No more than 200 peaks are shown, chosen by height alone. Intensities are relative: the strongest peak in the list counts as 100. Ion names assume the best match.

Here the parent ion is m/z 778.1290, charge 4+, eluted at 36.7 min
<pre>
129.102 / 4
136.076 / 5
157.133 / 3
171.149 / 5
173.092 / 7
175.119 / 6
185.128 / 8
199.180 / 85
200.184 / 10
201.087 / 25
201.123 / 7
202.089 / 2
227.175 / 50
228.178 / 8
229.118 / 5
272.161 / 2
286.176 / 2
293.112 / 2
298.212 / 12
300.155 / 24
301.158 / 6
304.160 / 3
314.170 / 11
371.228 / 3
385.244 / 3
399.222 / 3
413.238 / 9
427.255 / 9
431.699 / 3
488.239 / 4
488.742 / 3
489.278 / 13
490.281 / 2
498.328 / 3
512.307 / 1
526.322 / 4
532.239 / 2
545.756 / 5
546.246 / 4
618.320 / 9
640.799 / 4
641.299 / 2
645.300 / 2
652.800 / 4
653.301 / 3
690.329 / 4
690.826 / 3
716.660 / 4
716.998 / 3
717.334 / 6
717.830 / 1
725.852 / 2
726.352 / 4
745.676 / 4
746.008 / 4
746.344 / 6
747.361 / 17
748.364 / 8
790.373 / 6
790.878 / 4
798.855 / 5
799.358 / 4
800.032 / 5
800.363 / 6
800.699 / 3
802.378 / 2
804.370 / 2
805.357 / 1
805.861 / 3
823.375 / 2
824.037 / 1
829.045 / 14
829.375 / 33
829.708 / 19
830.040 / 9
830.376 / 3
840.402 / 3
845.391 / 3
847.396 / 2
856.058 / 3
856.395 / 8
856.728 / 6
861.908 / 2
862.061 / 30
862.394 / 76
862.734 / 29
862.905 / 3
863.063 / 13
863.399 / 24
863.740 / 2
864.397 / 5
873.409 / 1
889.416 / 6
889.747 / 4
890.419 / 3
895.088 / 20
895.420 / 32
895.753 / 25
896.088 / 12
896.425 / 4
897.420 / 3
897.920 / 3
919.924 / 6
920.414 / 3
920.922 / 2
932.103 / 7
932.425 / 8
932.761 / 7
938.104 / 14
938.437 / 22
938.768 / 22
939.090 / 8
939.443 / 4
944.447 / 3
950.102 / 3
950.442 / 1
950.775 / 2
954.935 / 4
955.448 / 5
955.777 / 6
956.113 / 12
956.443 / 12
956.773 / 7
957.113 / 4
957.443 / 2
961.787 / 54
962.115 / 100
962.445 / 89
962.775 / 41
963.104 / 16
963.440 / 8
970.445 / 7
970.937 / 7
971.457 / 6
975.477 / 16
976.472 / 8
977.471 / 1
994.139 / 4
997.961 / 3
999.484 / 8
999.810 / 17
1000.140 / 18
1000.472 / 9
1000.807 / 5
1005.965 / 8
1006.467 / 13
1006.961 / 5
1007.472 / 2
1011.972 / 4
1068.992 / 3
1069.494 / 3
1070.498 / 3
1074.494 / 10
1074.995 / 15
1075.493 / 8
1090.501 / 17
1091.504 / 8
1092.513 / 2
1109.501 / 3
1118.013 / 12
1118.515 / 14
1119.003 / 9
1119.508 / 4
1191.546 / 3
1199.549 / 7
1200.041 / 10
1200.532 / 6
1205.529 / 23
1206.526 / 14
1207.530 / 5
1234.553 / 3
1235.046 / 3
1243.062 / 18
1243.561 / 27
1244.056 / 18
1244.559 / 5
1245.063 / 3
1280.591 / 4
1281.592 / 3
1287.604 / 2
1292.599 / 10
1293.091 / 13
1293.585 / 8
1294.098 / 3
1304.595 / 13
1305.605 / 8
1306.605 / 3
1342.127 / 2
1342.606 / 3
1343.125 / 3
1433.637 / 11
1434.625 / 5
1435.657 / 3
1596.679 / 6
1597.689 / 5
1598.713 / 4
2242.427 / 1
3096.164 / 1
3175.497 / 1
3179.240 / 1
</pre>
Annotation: y(25)^3+ 13C at 962.115, y(25)^3+ 13C2 at 962.445, a(2) at 199.180, y(7) at 862.394, y(25)^3+ at 961.787, b(2) at 227.175, y(25)^3+ 13C3 at 962.775, y(21)^3+ 13C at 829.375, y(23)^3+ 13C at 895.420, y(22)^3+ at 862.061, y(21)^2+ 13C at 1243.561, y(23)^3+ 13C2 at 895.753, internal-AE at 201.087, internal-AEV at 300.155, y(10) at 1205.529, y(24)^3+ 13C at 938.437, y(24)^3+ 13C2 at 938.768, y(23)^3+ at 895.088, y(21)^3+ 13C2 at 829.708, y(21)^2+ 13C2 at 1244.056, y(21)^2+ at 1243.062, y(26)^3+ 13C2 at 1000.140, y(6) at 747.361, y(26)^3+ 13C at 999.810, y(9) at 1090.501, y(8) at 975.477, y(18)^2+ 13C at 1074.995, y(24)^3+ at 938.104, y(19)^2+ 13C at 1118.515, y(21)^3+ at 829.045, y(10) 13C at 1206.526, y(22)^2+ 13C at 1293.091, y(17)^2+ 13C at 1006.467, y(4) at 489.278, y(11) at 1304.595, b(3) at 298.212, y(23)^3+ 13C3 at 896.088, y(19)^2+ at 1118.013, y(12) at 1433.637, internal-LAE at 314.170, a(2) 13C at 200.184, y(18)^2+ at 1074.494, y(22)^2+ at 1292.599, y(20)^2+ 13C at 1200.041, internal-LAEV at 413.238, y(21)^3+ 13C3 at 830.040, b(4) at 427.255, y(5) at 618.320, y(26)^3+ 13C3 at 1000.472, y(9) 13C at 1091.504, y(11) 13C at 1305.605, y(26)^3+ at 999.484, y(17)^2+ at 1005.965, y(8) 13C at 976.472, y(6) 13C at 748.364, y(18)^2+ 13C2 at 1075.493, y(22)^2+ 13C2 at 1293.585, b(2) 13C at 228.178, internal-LA at 185.128, internal-AT at 173.092, internal-EV-CO at 201.123, y(20)^2+ at 1199.549, y(16)^2+ at 970.445, y(20)^2+ 13C2 at 1200.532, y(18)^3+ 13C2 at 717.334, y(1) at 175.119, y(19)^3+ 13C2 at 746.344, y(20)^3+ 13C at 800.363, y(15)^2+ at 919.924, internal-AEV 13C at 301.158, y(21)^2+ 13C3 at 1244.559, y(13)^2+ at 798.855, y(9)^2+ at 545.756, Imm-Y at 136.076, y(17)^2+ 13C2 at 1006.961, internal-EV at 229.118, y(10) 13C2 at 1207.530, y(20)^3+ at 800.032, y(19)^3+ 13C at 746.008, y(19)^3+ at 745.676, y(8)^2+ at 488.239, y(13)^2+ 13C at 799.358, y(18)^3+ at 716.660, b(5) at 526.322, y(11)^2+ at 652.800, y(11) 13C2 at 1306.605, y(8)^2+ 13C at 488.742, internal-LA-CO at 157.133, y(11)^2+ 13C at 653.301, y(21)-NH3^2+ 13C at 1235.046, internal-AEVV at 399.222, y(20)^3+ 13C2 at 800.699, y(21)-NH3^2+ at 1234.553, y(7)^2+ at 431.699, y(19)-NH3^2+ at 1109.501, y(18)^3+ 13C at 716.998, a(5) at 498.328, y(2) at 304.160, y(9) 13C2 at 1092.513, internal-VVS at 286.176, internal-YE at 293.112, y(23)^2+ at 1342.127, internal-AE 13C at 202.089, y(4) 13C at 490.281, y(8) 13C2 at 977.471
ID: ILAEVVSYSHATNKYEVDDIDEEGKER [99%]
Precursor mass error: -0.6 ppm | Matched intensity: 78% | Bonds covered: 24 of 26 | Observed mass: 3108.487 Da

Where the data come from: The sample is from Homo sapiens. Acquired with HCD fragmentation.